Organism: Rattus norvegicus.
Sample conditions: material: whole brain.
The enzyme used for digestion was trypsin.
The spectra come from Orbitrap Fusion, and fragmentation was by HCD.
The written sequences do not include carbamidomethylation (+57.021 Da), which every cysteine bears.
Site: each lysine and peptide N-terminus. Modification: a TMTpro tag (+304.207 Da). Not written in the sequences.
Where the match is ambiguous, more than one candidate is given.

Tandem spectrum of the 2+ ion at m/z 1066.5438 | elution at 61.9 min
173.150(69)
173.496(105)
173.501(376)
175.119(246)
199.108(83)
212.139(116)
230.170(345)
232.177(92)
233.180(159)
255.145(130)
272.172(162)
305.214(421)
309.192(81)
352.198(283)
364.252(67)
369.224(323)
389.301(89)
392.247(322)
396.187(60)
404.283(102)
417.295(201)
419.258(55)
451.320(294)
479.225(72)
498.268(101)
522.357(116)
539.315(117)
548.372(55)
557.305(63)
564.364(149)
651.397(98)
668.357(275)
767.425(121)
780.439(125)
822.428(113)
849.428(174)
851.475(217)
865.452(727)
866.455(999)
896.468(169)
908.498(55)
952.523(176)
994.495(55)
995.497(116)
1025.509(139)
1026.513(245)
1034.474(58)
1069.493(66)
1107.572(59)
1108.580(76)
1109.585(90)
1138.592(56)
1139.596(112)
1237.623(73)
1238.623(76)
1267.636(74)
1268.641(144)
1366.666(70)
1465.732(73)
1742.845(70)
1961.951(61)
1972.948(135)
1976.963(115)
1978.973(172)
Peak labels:
m/z 175.119: y1+
m/z 255.145: y2-NH3+
m/z 272.172: y2+
m/z 305.214: whole tag
m/z 352.198: y3-NH3+
m/z 364.252: a1+
m/z 369.224: y3+
m/z 392.247: b1+
m/z 396.187: int PPNS
m/z 539.315: b2+
m/z 557.305: y5+
m/z 668.357: b3+
m/z 767.425: b4+
m/z 865.452: y8+
m/z 896.468: b5+
m/z 994.495: y9+
m/z 1025.509: b6+
m/z 1107.572: y10+
m/z 1108.580: y10+ isotope
m/z 1109.585: y10+ 2nd isotope
m/z 1138.592: b7+
m/z 1267.636: b8+
Peptide matches:
#1 SFEVEEIEPPNSTPPR | confident, 99%
Theoretical neutral mass: 2131.0758 Da; Precursor error: -1.3 ppm; Matched intensity: 39%; Bonds covered: 12 of 15; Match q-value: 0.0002; Taxon: Rattus norvegicus; Observed mass: 2131.073 Da; Residues the ladder does not order: P9-N11, S12-T13